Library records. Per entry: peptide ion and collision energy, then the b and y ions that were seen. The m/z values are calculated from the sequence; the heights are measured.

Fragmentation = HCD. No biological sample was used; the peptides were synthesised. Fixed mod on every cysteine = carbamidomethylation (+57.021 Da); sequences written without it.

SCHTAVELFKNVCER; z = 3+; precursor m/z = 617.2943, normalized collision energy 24
175.1190 4.14 = y1
248.0699 27.98 = b2
385.1289 16.74 = b3
403.2029 12.19 = y6 2+
449.7080 3.16 = b8 2+
464.1922 4.27 = y3
476.7371 3.64 = y7 2+
486.1765 5.76 = b4
533.2791 16.41 = y8 2+
563.2606 3.20 = y4
587.2897 11.49 = b10 2+
647.3347 10.30 = y10 2+
677.3035 41.43 = y5
682.8532 22.31 = y11 2+
733.3770 72.41 = y12 2+
785.3246 15.49 = b7
801.9065 100.00 = y13 2+
805.3985 17.14 = y6
898.4088 22.92 = b8
952.4669 9.90 = y7
1045.4772 12.16 = b9

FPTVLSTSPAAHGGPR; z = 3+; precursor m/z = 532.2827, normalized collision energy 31
175.1190 3.38 = y1
245.1284 27.00 = b2
262.1404 27.73 = y5 2+
272.1717 2.25 = y2
297.6590 11.10 = y6 2+
329.1932 5.74 = y3
333.1775 4.38 = y7 2+
346.1761 18.18 = b3
381.7039 100.00 = y8 2+
386.2146 48.10 = y4
425.2199 45.17 = y9 2+
445.2445 11.68 = b4
475.7438 28.78 = y10 2+
519.2598 91.36 = y11 2+
523.2736 42.80 = y5
558.3286 5.14 = b5
575.8018 88.18 = y12 2+
594.3107 24.74 = y6
605.3168 1.37 = b12 2+
625.3360 28.61 = y13 2+
645.3607 2.01 = b6
665.3478 18.44 = y7
675.8599 24.84 = y14 2+
724.3862 6.59 = y15 2+
746.4083 1.27 = b7
762.4006 97.41 = y8
833.4404 2.59 = b8
849.4326 31.23 = y9
950.4802 18.70 = y10
1037.5123 27.47 = y11
1072.5674 1.30 = b11
1150.5963 12.15 = y12
1249.6648 0.87 = y13

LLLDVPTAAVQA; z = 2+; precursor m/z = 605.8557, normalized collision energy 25
218.1135 70.26 = y2
227.1754 36.52 = b2
317.1819 15.72 = y3
340.2595 5.12 = b3
388.2191 3.77 = y4
455.2864 17.42 = b4
554.3548 34.38 = b5
657.3566 81.64 = y7
756.4250 7.45 = y8
823.4924 25.29 = b8
894.5295 100.00 = b9
984.5360 7.48 = y10
993.5979 30.30 = b10

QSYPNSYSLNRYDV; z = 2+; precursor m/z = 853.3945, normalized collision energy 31
118.0863 1.00 = y1
216.0979 21.86 = b2
233.1132 1.55 = y2
379.1612 24.32 = b3
552.2776 5.11 = y4
655.8098 8.72 = b11 2+
664.3175 20.97 = y11 2+
666.3206 11.93 = y5
737.3415 2.84 = b12 2+
745.8492 8.22 = y12 2+
779.4046 10.53 = y6
794.8550 6.02 = b13 2+
866.4366 36.65 = y7
1029.5000 19.34 = y8
1116.5320 23.43 = y9
1230.5750 20.70 = y10
1310.6124 10.05 = b11
1327.6277 100.00 = y11
1473.6757 1.51 = b12
1490.6910 12.15 = y12
1577.7230 3.77 = y13

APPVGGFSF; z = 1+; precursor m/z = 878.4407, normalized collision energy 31
169.0972 40.67 = b2
266.1499 38.04 = b3
365.2183 17.40 = b4
422.2398 14.87 = b5
479.2613 16.41 = b6
626.3297 27.95 = b7
710.3508 34.20 = y7
713.3617 7.39 = b8
807.4036 100.00 = y8

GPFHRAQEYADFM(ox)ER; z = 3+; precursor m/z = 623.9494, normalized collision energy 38
155.0815 100.00 = b2
175.1190 71.19 = y1
298.1586 11.43 = b5 2+
302.1499 5.00 = b3
304.1616 19.58 = y2
397.7065 45.80 = b7 2+
439.2088 7.62 = b4
451.1969 5.16 = y3
462.2278 39.65 = b8 2+
543.7594 6.73 = b9 2+
579.2780 4.07 = b10 2+
595.3099 16.36 = b5
598.2654 39.92 = y4
636.7914 17.18 = b11 2+
666.3470 7.26 = b6
713.2923 27.05 = y5
716.3197 3.79 = y11 2+
784.3294 29.03 = y6
784.8492 22.27 = y12 2+
794.4056 12.96 = b7
858.3834 16.55 = y13 2+
923.4482 24.61 = b8
947.3928 7.62 = y7
1272.5756 5.87 = b11

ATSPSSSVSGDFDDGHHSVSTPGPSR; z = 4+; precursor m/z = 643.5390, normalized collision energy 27
173.0921 27.95 = b2
175.1190 1.87 = y1
180.1055 0.98 = y3 2+
257.1426 53.12 = y5 2+
260.1241 2.17 = b3
307.6665 4.83 = y6 2+
342.1772 1.27 = y10 3+
357.1768 0.98 = b4
359.2037 6.00 = y3
416.2252 10.31 = y4
444.2089 1.42 = b5
445.2130 0.93 = y13 3+
512.7621 4.97 = y10 2+
513.2780 70.51 = y5
531.2409 1.11 = b6
532.5781 7.75 = y15 3+
570.9204 3.23 = y16 3+
581.2916 2.08 = y11 2+
589.9276 9.44 = y17 3+
591.2433 1.38 = b18 3+
609.8024 10.41 = y12 2+
614.3256 4.14 = y6
618.2729 10.79 = b7
618.9382 22.86 = y18 3+
624.2661 3.67 = b19 3+
651.9611 4.82 = y19 3+
667.3158 14.09 = y13 2+
680.9717 4.20 = y20 3+
701.3577 17.30 = y7
709.9824 6.38 = y21 3+
724.8293 25.02 = y14 2+
738.9930 8.33 = y22 3+
771.3440 100.00 = y23 3+
798.3635 20.58 = y15 2+
800.3547 67.33 = y24 3+
834.0372 1.30 = y25 3+
855.8770 10.97 = y16 2+
884.3877 34.28 = y17 2+
887.4581 7.90 = y9
927.9037 67.82 = y18 2+
935.8956 3.02 = b19 2+
976.4218 1.90 = b11
977.4379 13.11 = y19 2+
1020.9539 8.80 = y20 2+
1024.5171 3.84 = y10
1064.4700 10.93 = y21 2+
1107.9860 9.03 = y22 2+
1161.5759 0.94 = y11
1218.5974 0.99 = y12

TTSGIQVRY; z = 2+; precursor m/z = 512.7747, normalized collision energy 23
182.0812 2.42 = y1
203.1026 38.62 = b2
290.1347 1.07 = b3
338.1823 7.78 = y2
339.7003 1.42 = y5 2+
347.1561 3.36 = b4
411.7271 12.29 = y7 2+
422.2378 4.51 = b8 2+
437.2507 8.10 = y3
460.2402 4.18 = b5
462.2509 7.22 = y8 2+
565.3093 25.90 = y4
588.2988 1.38 = b6
678.3933 5.87 = y5
687.3672 1.77 = b7
735.4148 21.12 = y6
822.4468 100.00 = y7
843.4683 1.67 = b8
923.4945 3.59 = y8

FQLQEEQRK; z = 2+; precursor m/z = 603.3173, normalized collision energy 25
147.1128 5.61 = y1
276.1343 100.00 = b2
303.2139 6.08 = y2
389.2183 22.05 = b3
409.2118 2.16 = y6 2+
431.2725 13.96 = y3
465.7538 51.90 = y7 2+
517.2769 6.74 = b4
529.7831 30.52 = y8 2+
560.3151 17.61 = y4
646.3195 5.76 = b5
689.3577 31.08 = y5
775.3621 2.16 = b6
817.4163 52.15 = y6
903.4207 1.62 = b7
930.5003 99.02 = y7
1058.5588 1.12 = y8
1059.5217 4.47 = b8

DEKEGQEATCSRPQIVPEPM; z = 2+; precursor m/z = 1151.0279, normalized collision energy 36
150.0583 5.60 = y1
245.0768 3.93 = b2
247.1111 100.00 = y2
373.1718 3.26 = b3
376.1537 1.11 = y3
473.2065 4.78 = y4
502.2144 11.10 = b4
559.2358 3.49 = b5
572.2748 4.18 = y5
687.2944 2.50 = b6
696.2964 1.32 = b12 2+
743.3630 1.50 = y13 2+
808.8521 3.84 = b14 2+
816.3370 1.80 = b7
865.3941 1.07 = b15 2+
1066.5714 1.04 = y9
1153.6034 1.21 = y10

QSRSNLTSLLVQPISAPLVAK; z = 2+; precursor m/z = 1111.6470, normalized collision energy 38
147.1128 33.03 = y1
218.1499 46.56 = y2
317.2183 38.48 = y3
527.3552 100.00 = y5
550.8066 43.95 = b10 2+
598.3923 8.36 = y6
685.4243 9.83 = y7
895.5612 9.58 = y9
987.5218 48.34 = b9
1100.6058 55.62 = b10
1199.6743 61.43 = b11
1327.7328 80.27 = b12

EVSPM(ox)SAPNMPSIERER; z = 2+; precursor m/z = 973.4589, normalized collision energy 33
175.1190 100.00 = y1
229.1183 13.40 = b2
460.2627 61.38 = y3
614.8088 59.28 = y10 2+
650.3273 63.72 = y11 2+
693.8433 56.45 = y12 2+
815.8875 70.26 = y14 2+
859.4034 50.54 = y15 2+
886.4741 24.00 = y7
908.9377 58.89 = y16 2+
1228.6102 52.98 = y10